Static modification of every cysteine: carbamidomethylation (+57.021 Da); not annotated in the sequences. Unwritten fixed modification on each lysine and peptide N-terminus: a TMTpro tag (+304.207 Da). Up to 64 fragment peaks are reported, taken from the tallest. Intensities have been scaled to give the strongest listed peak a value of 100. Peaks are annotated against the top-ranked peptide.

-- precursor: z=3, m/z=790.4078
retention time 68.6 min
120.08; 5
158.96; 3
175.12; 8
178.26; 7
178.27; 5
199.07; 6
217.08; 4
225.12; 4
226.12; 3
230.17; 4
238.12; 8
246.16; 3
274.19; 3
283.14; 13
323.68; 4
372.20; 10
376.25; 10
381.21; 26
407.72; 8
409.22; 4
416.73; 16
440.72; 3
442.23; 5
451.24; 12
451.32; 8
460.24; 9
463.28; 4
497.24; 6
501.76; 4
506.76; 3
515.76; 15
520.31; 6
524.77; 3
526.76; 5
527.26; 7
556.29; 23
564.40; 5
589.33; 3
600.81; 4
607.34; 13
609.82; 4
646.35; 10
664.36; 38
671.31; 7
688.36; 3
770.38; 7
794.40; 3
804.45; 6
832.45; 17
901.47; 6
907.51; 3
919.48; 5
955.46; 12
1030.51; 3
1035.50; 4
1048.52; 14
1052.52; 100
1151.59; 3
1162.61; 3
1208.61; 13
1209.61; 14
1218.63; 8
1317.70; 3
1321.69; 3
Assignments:
  175.12 y1 +R
  246.16 y2 +A
  409.22 y3 +Y
  556.29 y4 +F
  671.31 y5 +D
  770.38 y6 +V
  955.46 y8 +GQ
  1052.52 y9 +P
  526.76 y9 2+
  1151.59 y10 +V
  1208.61 y11 +G
  1321.69 y12 +L
  376.25 b1 +A
  463.28 b2 +S
  520.31 b3 +G
  607.34 b4 +S
  664.36 b5 +G
  832.45 b7 +PA
  919.48 b8 +S
  1048.52 b9 +E
  1218.63 b11 +LG
  1317.70 b12 +V
  440.72 y7-H2O 2+
  1035.50 y9-NH3
  589.33 b4-H2O
  646.35 b5-H2O
  901.47 b8-H2O
  1030.51 b9-H2O
  804.45 a7
  199.07 internal-SE-H2O
  217.08 internal-SE
  226.12 internal-GPA
  283.14 internal-PGQ
  497.24 internal-PGQVD
  120.08 imm. F
  1209.61 y11 iso1
Assignment: ASGSGPASELGVPGQVDFYAR
ID confidence: confident
Modified residues: only the fixed ones
Chemical formula: C98[13C]7H162N26[15N]2O34
Theoretical neutral mass: 2368.1984 Da
Error: +1.3 ppm
Explained intensity: 68%
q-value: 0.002
Organism: Mus musculus
Observed mass: 2368.202 Da

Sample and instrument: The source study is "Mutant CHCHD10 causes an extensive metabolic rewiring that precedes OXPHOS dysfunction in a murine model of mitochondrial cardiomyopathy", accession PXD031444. The sample originates from Mus musculus. Recorded for this sample: material: heart. Peptides were produced with trypsin as the protease. Instrument and fragmentation method: Orbitrap Fusion Lumos, HCD.